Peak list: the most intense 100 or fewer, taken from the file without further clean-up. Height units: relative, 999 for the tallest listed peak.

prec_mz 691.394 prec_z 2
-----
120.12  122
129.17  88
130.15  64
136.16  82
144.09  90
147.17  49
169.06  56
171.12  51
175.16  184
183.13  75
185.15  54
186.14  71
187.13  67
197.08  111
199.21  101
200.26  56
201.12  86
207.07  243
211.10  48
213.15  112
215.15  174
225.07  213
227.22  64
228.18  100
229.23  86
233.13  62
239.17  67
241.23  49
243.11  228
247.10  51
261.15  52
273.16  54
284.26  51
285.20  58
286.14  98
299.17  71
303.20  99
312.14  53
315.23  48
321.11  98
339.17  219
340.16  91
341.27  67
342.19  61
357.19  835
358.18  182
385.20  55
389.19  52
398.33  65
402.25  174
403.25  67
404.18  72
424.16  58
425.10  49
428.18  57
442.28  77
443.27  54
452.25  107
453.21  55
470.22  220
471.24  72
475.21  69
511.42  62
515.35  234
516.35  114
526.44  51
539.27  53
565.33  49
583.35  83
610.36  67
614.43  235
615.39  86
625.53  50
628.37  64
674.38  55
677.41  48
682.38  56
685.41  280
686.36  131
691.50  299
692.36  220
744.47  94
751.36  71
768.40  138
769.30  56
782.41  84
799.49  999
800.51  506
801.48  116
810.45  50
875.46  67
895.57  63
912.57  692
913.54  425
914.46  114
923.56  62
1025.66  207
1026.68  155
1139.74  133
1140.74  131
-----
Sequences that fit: {"[Acetyl]-EANLLNAVIVQR": "possible"}
Precursor neutral mass: 1380.773 Da
Matched peaks:
175.16	y(1) +R
303.20	y(2) +Q
402.25	y(3) +V
515.35	y(4) +I
614.43	y(5) +V
685.41	y(6) +A
799.49	y(7) +N
912.57	y(8) +L
1025.66	y(9) +L
1139.74	y(10) +N
243.11	b(2) +[Acetyl]-EA
357.19	b(3) +N
470.22	b(4) +L
583.35	b(5) +L
768.40	b(7) +NA
285.20	y(2)-H2O
286.14	y(2)-NH3
385.20	y(3)-NH3
895.57	y(8)-NH3
225.07	b(2)-H2O
339.17	b(3)-H2O
452.25	b(4)-H2O
565.33	b(5)-H2O
751.36	b(7)-NH3
144.09	a(1)
215.15	a(2)
442.28	a(4)
682.38	prec-H2O 2+
358.18	b(3) isotope
403.25	y(3) isotope
471.24	b(4) isotope
615.39	y(5) isotope
686.36	y(6) isotope
769.30	b(7) isotope
800.51	y(7) isotope
913.54	y(8) isotope
1026.68	y(9) isotope

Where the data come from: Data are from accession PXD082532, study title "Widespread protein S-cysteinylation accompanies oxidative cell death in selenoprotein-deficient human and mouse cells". Organisms in this study: Homo sapiens and Mus musculus. Recorded for this sample: extract: in-gel tryptic digest. The proteins were cleaved with trypsin. Setup: Orbitrap Fusion Lumos, HCD. Low-resolution MS/MS; allow 0.5 m/z on fragment masses.